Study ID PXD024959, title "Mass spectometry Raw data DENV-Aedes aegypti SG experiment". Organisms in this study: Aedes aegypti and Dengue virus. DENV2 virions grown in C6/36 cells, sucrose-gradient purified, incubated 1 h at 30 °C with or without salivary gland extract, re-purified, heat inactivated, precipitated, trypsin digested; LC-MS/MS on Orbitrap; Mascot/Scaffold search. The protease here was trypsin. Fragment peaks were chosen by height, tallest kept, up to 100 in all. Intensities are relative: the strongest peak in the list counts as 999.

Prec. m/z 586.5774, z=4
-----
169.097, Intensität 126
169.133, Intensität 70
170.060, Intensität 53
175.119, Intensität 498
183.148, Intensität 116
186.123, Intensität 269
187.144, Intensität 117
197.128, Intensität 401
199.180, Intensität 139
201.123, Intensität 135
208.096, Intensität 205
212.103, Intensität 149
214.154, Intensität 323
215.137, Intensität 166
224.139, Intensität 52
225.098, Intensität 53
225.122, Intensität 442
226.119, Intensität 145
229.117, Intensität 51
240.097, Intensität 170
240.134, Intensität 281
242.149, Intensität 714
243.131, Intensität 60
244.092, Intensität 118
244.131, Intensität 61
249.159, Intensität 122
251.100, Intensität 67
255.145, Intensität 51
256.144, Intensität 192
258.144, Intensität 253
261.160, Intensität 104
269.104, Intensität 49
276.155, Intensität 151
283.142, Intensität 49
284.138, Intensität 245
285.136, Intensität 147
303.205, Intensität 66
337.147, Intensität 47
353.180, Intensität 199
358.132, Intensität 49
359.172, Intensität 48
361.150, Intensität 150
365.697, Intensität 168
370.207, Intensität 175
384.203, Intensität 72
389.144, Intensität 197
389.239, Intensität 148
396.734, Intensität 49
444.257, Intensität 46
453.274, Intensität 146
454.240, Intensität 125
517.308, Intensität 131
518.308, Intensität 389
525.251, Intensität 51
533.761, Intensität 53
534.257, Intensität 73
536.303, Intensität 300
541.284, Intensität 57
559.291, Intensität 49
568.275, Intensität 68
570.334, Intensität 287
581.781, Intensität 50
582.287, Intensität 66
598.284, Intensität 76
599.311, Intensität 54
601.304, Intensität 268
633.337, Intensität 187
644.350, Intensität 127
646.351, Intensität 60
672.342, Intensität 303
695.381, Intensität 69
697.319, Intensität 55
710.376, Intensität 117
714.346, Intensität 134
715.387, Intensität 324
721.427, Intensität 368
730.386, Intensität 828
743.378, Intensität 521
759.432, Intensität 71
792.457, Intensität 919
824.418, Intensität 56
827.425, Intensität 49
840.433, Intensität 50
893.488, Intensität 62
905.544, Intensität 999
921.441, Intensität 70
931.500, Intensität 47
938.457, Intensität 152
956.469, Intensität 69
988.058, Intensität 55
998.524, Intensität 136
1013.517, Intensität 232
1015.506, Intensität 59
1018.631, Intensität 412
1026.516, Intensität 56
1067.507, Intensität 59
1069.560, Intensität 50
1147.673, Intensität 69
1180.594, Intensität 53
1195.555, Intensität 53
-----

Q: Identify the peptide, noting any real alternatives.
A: LQQLEDKLNNELLAK(+57.02)FLEK, strong, 90%

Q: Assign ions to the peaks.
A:
ion	m/z
y2	276.155
y3	389.239
y4	536.303
y5	721.427
y6	792.457
y6 2+	396.734
y7	905.544
y7 2+	453.274
y8	1018.631
y9	1147.673
b2	242.149
b3	370.207
y2-H2O	258.144
b2-H2O	224.139
b2-NH3	225.122
b3-NH3	353.180
a2	214.154
internal NNE	358.132

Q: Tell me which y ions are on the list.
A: y2, y3, y4, y5, y6, y7, y8 and y9.